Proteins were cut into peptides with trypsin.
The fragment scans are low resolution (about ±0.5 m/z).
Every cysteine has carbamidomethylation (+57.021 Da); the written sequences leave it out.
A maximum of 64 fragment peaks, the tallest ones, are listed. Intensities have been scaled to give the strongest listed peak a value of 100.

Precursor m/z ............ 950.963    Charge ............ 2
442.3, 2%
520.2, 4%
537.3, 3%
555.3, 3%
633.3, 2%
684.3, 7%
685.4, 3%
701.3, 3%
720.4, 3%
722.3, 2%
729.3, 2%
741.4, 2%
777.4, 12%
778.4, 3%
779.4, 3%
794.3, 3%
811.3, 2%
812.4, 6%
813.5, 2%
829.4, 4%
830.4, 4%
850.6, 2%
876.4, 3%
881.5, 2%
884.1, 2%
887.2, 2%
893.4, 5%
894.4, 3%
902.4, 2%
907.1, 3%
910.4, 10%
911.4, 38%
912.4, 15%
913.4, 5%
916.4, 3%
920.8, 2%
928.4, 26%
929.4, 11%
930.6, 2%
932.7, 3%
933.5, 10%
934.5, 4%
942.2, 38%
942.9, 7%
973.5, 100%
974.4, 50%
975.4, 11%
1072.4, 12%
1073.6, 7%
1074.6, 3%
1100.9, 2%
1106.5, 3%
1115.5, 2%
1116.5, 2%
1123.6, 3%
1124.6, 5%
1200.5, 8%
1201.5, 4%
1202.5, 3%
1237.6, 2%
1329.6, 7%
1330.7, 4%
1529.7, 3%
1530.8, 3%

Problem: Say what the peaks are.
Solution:
| m/z | ion |
|---|---|
| 520.2 | y5 |
| 633.3 | y6 |
| 720.4 | y7 |
| 777.4 | y8 |
| 876.4 | y9 |
| 973.5 | y10 |
| 1072.4 | y11 |
| 1200.5 | y12 |
| 1329.6 | y13 |
| 1529.7 | y15 |
| 701.3 | b7 |
| 829.4 | b8 |
| 928.4 | b9 |
| 1124.6 | b11 |
| 555.3 | b6-NH3 |
| 684.3 | b7-NH3 |
| 811.3 | b8-H2O |
| 812.4 | b8-NH3 |
| 910.4 | b9-H2O |
| 911.4 | b9-NH3 |
| 1106.5 | b11-H2O |
| 942.2 | parent-H2O 2+ |
| 685.4 | b7-NH3 isotope |
| 778.4 | y8 isotope |
| 813.5 | b8-NH3 isotope |
| 912.4 | b9-NH3 isotope |
| 929.4 | b9 isotope |
| 974.4 | y10 isotope |
| 1073.6 | y11 isotope |
| 1201.5 | y12 isotope |
| 1330.7 | y13 isotope |
| 1530.8 | y15 isotope |

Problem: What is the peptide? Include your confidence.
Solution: {"QAGDSLEQVPVGSLCGAGR": 0.99}